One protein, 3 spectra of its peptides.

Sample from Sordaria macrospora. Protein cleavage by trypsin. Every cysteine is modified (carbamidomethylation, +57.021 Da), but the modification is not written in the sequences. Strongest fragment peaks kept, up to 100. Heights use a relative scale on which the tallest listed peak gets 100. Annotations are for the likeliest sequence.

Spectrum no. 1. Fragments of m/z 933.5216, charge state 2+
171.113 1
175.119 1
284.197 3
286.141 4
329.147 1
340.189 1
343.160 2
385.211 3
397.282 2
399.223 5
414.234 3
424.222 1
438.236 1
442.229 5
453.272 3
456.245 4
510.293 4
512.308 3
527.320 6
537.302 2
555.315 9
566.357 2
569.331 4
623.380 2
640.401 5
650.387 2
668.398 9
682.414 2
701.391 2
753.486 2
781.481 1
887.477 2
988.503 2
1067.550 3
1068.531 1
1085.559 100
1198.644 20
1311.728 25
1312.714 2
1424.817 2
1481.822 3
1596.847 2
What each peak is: {"y10": 1085.56, "y12": 1311.73, "y11": 1198.64, "b6": 555.32, "b7": 668.40, "a6": 527.32, "internal DGIL": 399.22, "b5": 442.23, "a7": 640.40, "internal DGI": 286.14, "internal GIL": 284.20, "y10-18": 1067.55, "a5": 414.23, "y14": 1481.82, "b4": 385.21, "y6": 701.39, "b6-18": 537.30, "b7-18": 650.39, "internal GILI": 397.28, "y13": 1424.82, "y9": 988.50, "y15": 1596.85, "a8": 753.49, "b5-18": 424.22, "y1": 175.12, "y10-17": 1068.53, "b8": 781.48, "b2": 171.11, "internal GVDG": 329.15}
Plausible peptides: {"IGVDGILIPTGEVLANER": "near certain, 99%"}

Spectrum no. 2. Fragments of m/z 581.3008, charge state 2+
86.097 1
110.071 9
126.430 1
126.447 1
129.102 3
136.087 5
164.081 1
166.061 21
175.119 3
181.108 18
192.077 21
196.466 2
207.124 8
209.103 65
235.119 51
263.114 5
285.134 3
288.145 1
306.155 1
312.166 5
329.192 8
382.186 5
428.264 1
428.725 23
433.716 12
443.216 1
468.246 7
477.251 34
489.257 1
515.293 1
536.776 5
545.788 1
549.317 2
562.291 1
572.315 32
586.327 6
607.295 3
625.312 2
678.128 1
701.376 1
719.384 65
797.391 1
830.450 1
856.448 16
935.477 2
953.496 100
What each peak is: {"y9": 953.50, "b2": 209.10, "y7": 719.38, "internal HP": 235.12, "y9(2+)": 477.25, "y6": 572.32, "y8(2+)": 428.73, "a2": 181.11, "y8": 856.45, "imm H": 110.07, "y3": 329.19, "internal HP-28": 207.12, "y9-18(2+)": 468.25, "y3-17": 312.17, "y10-18(2+)": 536.78, "internal PHF": 382.19, "internal HF": 285.13, "y1": 175.12, "internal PHFGSV": 625.31, "y9-18": 935.48, "y4": 428.26, "y5": 515.29, "b3-18": 288.15, "b4": 443.22, "y7-18": 701.38, "b3": 306.16}
Plausible peptides: {"AHPHFGSVPGR": "near certain, 99%"}

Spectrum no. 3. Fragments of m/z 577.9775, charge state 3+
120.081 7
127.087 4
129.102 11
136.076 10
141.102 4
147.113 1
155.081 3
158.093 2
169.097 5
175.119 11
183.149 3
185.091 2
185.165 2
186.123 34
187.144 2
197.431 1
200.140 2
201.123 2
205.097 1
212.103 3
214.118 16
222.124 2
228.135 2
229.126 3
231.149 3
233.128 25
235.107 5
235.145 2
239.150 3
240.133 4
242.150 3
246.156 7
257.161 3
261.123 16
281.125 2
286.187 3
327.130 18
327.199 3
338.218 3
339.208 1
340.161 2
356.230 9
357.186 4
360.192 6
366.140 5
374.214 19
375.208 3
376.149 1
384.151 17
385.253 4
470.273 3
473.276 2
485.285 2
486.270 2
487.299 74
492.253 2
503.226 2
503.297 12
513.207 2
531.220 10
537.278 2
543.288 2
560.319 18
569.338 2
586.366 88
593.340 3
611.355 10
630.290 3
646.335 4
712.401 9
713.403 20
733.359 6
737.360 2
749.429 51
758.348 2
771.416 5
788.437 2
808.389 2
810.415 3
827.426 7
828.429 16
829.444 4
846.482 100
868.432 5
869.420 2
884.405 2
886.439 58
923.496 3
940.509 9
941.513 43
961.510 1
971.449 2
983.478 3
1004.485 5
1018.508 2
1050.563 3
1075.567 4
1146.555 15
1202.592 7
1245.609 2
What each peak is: {"y7": 846.48, "y5": 586.37, "y4": 487.30, "b9": 886.44, "y6": 749.43, "internal PY-28": 233.13, "y3": 374.21, "internal PGGD": 327.13, "b5": 560.32, "internal PY": 261.12, "b11": 1146.56, "b4": 503.30, "y1": 175.12, "imm Y": 136.08, "b3": 356.23, "b2-18(2+)": 120.08, "y2": 246.16, "internal PYV": 360.19, "b9-18": 868.43, "b8": 771.42, "b2-17": 240.13, "internal GP-28": 127.09, "y3-17": 357.19, "y4-17": 470.27, "internal GPG": 212.10, "y2-17": 229.13, "b3-18": 338.22, "internal LQ": 242.15, "b2-18": 239.15, "b2": 257.16, "internal GP": 155.08, "b9-17": 869.42, "internal QV": 228.14, "y1-17": 158.09, "b4-18": 485.29, "b5-17": 543.29, "b10(2+)": 492.25, "internal PYVL": 473.28, "b4-17": 486.27, "y5-17": 569.34, "internal QV-28": 200.14, "internal FG": 205.10, "y8": 961.51, "internal DPY": 376.15}
Plausible peptides: {"KQVFGPGGDPYVLQAR": "near certain, 99%"}
Looks chimeric with: NVLDTPEPLR (2+), giving b2 214.12, y3 385.25, y5 611.36, y6 712.40, y7 827.43, y8 940.51

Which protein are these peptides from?
Aldose 1-epimerase (SMACR_06243, A0A8S8ZRD0).

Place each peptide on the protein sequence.
AHPHFGSVPGR (113-123), IGVDGILIPTGEVLANER (269-286), KQVFGPGGDPYVLQAR (428-443).

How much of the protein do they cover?
10% of the sequence (45 out of 450 residues).